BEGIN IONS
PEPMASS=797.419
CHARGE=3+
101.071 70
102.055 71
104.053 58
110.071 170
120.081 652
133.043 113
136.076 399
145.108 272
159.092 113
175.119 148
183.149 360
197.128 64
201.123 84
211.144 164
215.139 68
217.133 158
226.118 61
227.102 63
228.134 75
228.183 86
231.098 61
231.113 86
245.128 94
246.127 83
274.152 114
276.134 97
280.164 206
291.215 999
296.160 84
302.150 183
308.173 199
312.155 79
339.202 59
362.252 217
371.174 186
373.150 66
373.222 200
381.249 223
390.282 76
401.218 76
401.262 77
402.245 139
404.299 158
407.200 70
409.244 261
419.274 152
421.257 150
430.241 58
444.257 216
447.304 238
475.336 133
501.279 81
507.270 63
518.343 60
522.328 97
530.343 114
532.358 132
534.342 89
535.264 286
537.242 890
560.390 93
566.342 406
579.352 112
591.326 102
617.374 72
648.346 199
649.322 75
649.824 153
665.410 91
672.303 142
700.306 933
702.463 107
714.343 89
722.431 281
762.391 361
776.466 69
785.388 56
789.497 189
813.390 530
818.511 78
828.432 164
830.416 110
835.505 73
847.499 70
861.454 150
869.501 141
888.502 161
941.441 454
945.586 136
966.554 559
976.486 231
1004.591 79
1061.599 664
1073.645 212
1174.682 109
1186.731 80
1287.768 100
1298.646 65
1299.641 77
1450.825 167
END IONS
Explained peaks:
m/z 291.215: y1
m/z 419.274: y2
m/z 566.342: y3
m/z 665.410: y4
m/z 722.431: y5
m/z 869.501: y6
m/z 966.554: y7
m/z 308.173: b1
m/z 537.242: b3
m/z 700.306: b4
m/z 813.390: b5
m/z 941.441: b6
m/z 401.262: y2-H2O
m/z 402.245: y2-NH3
m/z 302.150: internal PFG
m/z 339.202: internal IQP
m/z 371.174: internal PIC(+57.02)
m/z 401.218: internal PFGV
m/z 101.071: immonium Q
m/z 120.081: immonium F
m/z 133.043: immonium C(cam)
m/z 136.076: immonium Y
m/z 145.108: whole tag
Possible sequences:
1. (+144.10)-YNDYIQPIC(+57.02)LPFGVFQK(+144.10) (very strong)
Modified residues: an iTRAQ 4-plex tag on the N-terminus, carbamidomethylation on C9 and an iTRAQ 4-plex tag on K17 | Formula: C108[13C]6H168N24[15N]2O28S | Monoisotopic mass: 2389.2384 Da | Bonds covered: 12 of 16 | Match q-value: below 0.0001 | Source protein: Transmembrane protease serine 12 (Tmprss12, Q3V0Q7) | Protein positions: 171-187 | Observed mass: 2389.235 Da

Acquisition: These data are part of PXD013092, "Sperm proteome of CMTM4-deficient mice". The sample was obtained from Mus musculus. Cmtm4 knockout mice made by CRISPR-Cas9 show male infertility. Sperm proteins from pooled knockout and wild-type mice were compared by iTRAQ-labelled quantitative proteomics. Conditions of this sample: material: sperm; itraq mix: Cmtm4 knockout and wild type. The sample was digested using trypsin. Recorded on Q Exactive.